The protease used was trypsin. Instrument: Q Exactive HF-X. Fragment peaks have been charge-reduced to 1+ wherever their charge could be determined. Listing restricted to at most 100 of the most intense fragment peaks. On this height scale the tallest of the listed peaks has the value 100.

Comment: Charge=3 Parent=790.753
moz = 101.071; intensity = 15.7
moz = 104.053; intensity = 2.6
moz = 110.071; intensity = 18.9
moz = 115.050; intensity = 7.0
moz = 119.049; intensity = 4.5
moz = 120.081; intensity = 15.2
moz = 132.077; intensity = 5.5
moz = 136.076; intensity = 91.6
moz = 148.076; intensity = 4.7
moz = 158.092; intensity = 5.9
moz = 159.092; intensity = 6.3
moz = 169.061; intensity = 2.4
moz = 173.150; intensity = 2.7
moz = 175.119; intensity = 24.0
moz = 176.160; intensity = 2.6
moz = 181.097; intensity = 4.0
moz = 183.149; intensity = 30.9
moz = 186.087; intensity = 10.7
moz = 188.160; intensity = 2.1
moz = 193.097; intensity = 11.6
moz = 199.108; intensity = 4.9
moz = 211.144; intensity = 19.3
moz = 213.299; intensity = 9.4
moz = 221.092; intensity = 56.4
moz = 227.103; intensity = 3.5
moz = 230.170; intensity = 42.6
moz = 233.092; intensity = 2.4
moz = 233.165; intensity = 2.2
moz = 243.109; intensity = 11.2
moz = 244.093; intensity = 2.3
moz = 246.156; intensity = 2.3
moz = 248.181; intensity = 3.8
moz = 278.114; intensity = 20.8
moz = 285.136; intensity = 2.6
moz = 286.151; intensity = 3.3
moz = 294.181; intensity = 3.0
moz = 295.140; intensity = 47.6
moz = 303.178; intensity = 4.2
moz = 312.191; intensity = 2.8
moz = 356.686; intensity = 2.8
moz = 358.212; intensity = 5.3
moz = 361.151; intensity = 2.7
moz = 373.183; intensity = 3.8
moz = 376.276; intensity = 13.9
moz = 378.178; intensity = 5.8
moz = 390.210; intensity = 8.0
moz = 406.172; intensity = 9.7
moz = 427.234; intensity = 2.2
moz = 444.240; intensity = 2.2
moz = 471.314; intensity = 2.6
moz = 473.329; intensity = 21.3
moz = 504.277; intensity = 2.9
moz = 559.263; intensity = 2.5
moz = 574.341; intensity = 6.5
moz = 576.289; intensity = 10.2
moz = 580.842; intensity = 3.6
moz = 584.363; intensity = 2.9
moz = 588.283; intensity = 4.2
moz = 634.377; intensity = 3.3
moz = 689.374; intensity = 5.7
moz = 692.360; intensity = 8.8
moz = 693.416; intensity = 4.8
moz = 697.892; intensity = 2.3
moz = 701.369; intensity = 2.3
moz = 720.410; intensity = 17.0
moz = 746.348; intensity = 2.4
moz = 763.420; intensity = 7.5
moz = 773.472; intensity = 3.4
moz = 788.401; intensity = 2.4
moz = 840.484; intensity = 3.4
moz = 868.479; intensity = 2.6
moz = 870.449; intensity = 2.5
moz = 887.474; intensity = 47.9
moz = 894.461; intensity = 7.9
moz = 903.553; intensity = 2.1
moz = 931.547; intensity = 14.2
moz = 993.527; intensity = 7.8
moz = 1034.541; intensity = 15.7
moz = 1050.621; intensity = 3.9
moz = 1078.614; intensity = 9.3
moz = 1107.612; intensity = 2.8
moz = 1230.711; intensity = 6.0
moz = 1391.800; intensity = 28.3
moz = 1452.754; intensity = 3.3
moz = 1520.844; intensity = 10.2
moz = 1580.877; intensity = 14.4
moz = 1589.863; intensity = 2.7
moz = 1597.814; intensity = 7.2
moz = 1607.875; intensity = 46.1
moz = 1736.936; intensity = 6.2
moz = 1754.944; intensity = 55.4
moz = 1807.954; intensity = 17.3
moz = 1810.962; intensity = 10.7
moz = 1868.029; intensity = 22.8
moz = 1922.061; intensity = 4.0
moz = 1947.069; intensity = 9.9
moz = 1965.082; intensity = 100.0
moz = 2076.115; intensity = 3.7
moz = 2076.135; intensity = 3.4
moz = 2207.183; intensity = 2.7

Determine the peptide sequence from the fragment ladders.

Precursor neutral mass is 2369.237 Da (m/z 790.753, charge state 3+).

With water plus a proton (19.018) as the starting point, the y ladder from the C-terminus reads:
y1 175.119: +156.101 = R
y2 246.156: +71.037 = A
y3 303.178: +57.022 = G
y4 390.210: +87.032 = S
y5 576.289: +186.079 = W
y6 689.374: +113.085 = L/I
y8 887.474: +198.100 = maybe P + T; order not shown
y9 1034.541: +147.067 = F
y10 1391.800: +357.259 = K(+229.16)
y11 1520.844: +129.044 = E
y12 1607.875: +87.031 = S
y13 1754.944: +147.069 = F
y14 1868.029: +113.085 = L/I
y15 1965.082: +97.053 = P
y(n) 2207.183: +242.101 = maybe N + Q; order not shown
Intact peptide (MH+) less the final y ion: 163.06 = Y

b fragments, read from the N-terminus, starting with one proton (1.007):
b2 221.092: +220.085 = maybe G + Y; order not shown
b3 278.114: +57.022 = G
b4 406.172: +128.058 = Q

Between the cleavages of b 221.092 and y 2207.183, by the precursor mass: 57.02 = G

So far the sequence reads YGGQPLFSEK(tmt)F[198.100 Da]LWSGAR, with masses in place of the unread parts. Mass does not tell L from I, so L stands for either.

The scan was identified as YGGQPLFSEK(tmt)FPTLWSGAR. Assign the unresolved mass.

198.100: PT, 198.100 by calculation
Its calculated mass is 2369.237 Da, and the precursor gives 2369.237.

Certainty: 99%
Fragment annotation:
101.07: immonium Q
115.05: internal-GG
120.08: immonium F
136.08: immonium Y
158.09: y1-NH3
159.09: immonium W
175.12: y1
181.10: internal-PT-H2O
183.15: internal-PL-CO
186.09: internal-GQ
193.10: a2
199.11: internal-PT
211.14: internal-PL
221.09: b2
230.17: cleaved tag
243.11: internal-GGQ
246.16: y2
278.11: b3
286.15: y3-NH3
294.18: internal-PTL-H2O
303.18: y3
312.19: internal-PTL
358.21: internal-PLF
373.18: y4-NH3
378.18: a4
390.21: y4
406.17: b4
444.24: y8(2+)
559.26: y5-NH3
574.34: internal-SEK(tmt)
576.29: y5
634.38: internal-EK(tmt)F
689.37: y6
746.35: b7-NH3
870.45: y8-NH3
887.47: y8
931.55: internal-PLFSEK(tmt)
1034.54: y9
1391.80: y10
1520.84: y11
1589.86: y12-H2O
1607.88: y12
1736.94: y13-H2O
1754.94: y13
1868.03: y14
1947.07: y15-H2O
1965.08: y15
2076.12: y16-NH3
2207.18: y18